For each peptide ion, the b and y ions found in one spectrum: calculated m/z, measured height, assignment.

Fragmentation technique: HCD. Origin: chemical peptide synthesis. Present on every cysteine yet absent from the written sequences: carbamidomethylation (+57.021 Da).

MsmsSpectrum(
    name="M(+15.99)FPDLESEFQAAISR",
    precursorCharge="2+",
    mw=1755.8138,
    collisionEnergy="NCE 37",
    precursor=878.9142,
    peak_list=[(175.119, 27, "y1"), (262.151, 16, "y2"), (295.111, 26, "b2"), (446.272, 22, "y4"), (517.309, 30, "y5"), (645.368, 16, "y6"), (792.436, 58, "y7"), (921.479, 30, "y8"), (1008.511, 100, "y9"), (1137.553, 57, "y10"), (1250.638, 47, "y11"), (1365.664, 28, "y12"), (1462.717, 97, "y13")]
)

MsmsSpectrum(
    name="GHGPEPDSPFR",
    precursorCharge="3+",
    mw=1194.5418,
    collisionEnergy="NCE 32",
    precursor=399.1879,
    peak_list=[(175.119, 42, "y1"), (195.088, 60, "b2"), (210.124, 30, "y3^2+"), (252.109, 31, "b3"), (253.640, 4, "y4^2+"), (288.132, 8, "b6^2+"), (322.187, 44, "y2"), (345.646, 1, "b7^2+"), (349.162, 8, "b4"), (359.680, 11, "y6^2+"), (389.162, 1, "b8^2+"), (419.240, 100, "y3"), (478.204, 63, "b5"), (506.272, 97, "y4"), (621.299, 42, "y5"), (690.284, 11, "b7"), (718.352, 15, "y6")]
)

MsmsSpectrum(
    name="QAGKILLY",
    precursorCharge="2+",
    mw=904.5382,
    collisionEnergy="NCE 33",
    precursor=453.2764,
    peak_list=[(182.081, 100, "y1"), (200.103, 6, "b2"), (257.124, 1, "b3"), (295.165, 32, "y2"), (353.729, 11, "y6^2+"), (362.739, 4, "b7^2+"), (385.219, 4, "b4"), (498.303, 4, "b5"), (611.388, 7, "b6"), (706.450, 16, "y6"), (724.472, 4, "b7"), (777.487, 2, "y7")]
)

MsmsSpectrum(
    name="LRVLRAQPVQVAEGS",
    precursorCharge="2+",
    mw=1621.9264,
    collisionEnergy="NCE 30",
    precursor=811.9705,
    peak_list=[(106.050, 2, "y1"), (163.071, 2, "y2"), (270.192, 9, "b2"), (292.114, 5, "y3"), (363.151, 7, "y4"), (369.261, 3, "b3"), (419.275, 3, "b7^2+"), (462.219, 4, "y5"), (482.345, 3, "b4"), (517.335, 11, "b9^2+"), (581.364, 26, "b10^2+"), (590.278, 5, "y6"), (630.899, 23, "b11^2+"), (638.446, 7, "b5"), (666.417, 29, "b12^2+"), (730.938, 100, "b13^2+"), (759.449, 30, "b14^2+"), (786.399, 17, "y8"), (837.542, 10, "b7"), (1141.596, 4, "y11"), (1254.680, 8, "y12"), (1353.749, 11, "y13")]
)

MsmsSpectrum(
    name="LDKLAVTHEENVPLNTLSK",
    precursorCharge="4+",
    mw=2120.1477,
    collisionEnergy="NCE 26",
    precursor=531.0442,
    peak_list=[(147.113, 2, "y1"), (229.118, 3, "b2"), (234.145, 4, "y2"), (347.229, 3, "y3"), (357.213, 2, "b3"), (386.732, 46, "y7^2+"), (417.551, 3, "b11^3+"), (448.277, 5, "y4"), (470.297, 2, "b4"), (504.280, 2, "b9^2+"), (541.334, 2, "b5"), (562.320, 26, "y5"), (568.801, 8, "b10^2+"), (625.822, 100, "b11^2+"), (640.403, 3, "b6"), (675.357, 48, "b12^2+"), (723.883, 2, "b13^2+"), (772.456, 51, "y7"), (780.425, 2, "b14^2+"), (1250.638, 1, "b11")]
)

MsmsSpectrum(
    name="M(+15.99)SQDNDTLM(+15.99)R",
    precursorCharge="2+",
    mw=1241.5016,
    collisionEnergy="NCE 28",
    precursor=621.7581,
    peak_list=[(175.119, 32, "y1"), (235.075, 56, "b2"), (322.154, 38, "y2"), (363.133, 40, "b3"), (383.182, 1, "y6^2+"), (435.238, 32, "y3"), (440.695, 1, "y7^2+"), (478.160, 16, "b4"), (504.724, 14, "y8^2+"), (536.286, 45, "y4"), (548.240, 7, "y9^2+"), (592.203, 5, "b5"), (651.313, 36, "y5"), (707.230, 7, "b6"), (765.356, 52, "y6"), (808.278, 2, "b7"), (880.383, 100, "y7"), (921.362, 3, "b8"), (1008.441, 52, "y8"), (1068.397, 2, "b9"), (1095.474, 27, "y9")]
)

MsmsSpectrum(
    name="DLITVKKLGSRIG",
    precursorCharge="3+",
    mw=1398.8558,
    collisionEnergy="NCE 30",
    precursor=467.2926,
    peak_list=[(229.118, 32, "b2"), (301.685, 1, "y6^2+"), (342.202, 3, "b3"), (365.732, 5, "y7^2+"), (429.780, 23, "y8^2+"), (432.257, 3, "y4"), (443.250, 2, "b4"), (479.314, 16, "y9^2+"), (489.278, 30, "y5"), (529.838, 91, "y10^2+"), (586.380, 100, "y11^2+"), (602.362, 26, "y6"), (642.922, 2, "y12^2+"), (730.457, 19, "y7"), (858.552, 7, "y8"), (957.620, 2, "y9")]
)